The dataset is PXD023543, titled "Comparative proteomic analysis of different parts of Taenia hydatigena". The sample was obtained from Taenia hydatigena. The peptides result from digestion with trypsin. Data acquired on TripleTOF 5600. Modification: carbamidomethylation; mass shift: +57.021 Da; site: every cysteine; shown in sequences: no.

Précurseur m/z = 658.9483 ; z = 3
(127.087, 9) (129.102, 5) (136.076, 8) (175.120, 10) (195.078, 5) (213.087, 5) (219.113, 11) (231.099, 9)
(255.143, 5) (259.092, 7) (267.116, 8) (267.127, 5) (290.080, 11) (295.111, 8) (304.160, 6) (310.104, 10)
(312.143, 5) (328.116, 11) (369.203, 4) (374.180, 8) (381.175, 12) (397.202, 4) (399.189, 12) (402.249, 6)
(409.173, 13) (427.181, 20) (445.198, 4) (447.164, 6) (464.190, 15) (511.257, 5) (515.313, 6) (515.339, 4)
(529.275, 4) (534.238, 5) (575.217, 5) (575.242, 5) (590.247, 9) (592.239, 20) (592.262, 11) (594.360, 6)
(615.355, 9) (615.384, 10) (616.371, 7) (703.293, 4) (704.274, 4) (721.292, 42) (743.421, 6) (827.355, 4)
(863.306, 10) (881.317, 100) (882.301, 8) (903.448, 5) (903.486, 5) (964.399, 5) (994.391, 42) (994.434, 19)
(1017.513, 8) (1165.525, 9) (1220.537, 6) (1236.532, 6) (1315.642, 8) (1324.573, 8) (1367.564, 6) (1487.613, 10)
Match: EENVYM[Oxidation]AKLCEQCER
P(correct): 0.99
Calculated monoisotopic mass: 1973.8281 Da; Bond coverage: 8 of 14; Source protein: 14_3_3 domain-containing protein (TASK_LOCUS9529, A0A0R3WF90)
Fragment matches: {"imm(Y)": 136.08, "y1+": 175.12, "a2+": 231.10, "b2+": 259.09, "internal CE": 290.08, "y2+": 304.16, "y3-NH3+": 447.16, "y3+": 464.19, "y4-NH3+": 575.22, "y4+": 592.26, "y5-H2O+": 703.29, "y5-NH3+": 704.27, "y5+": 721.29, "b13-H2O++": 827.36, "y6-H2O+": 863.31, "y6+": 881.32, "b8-NH3+": 964.40, "y7+": 994.39, "b10-H2O+": 1236.53}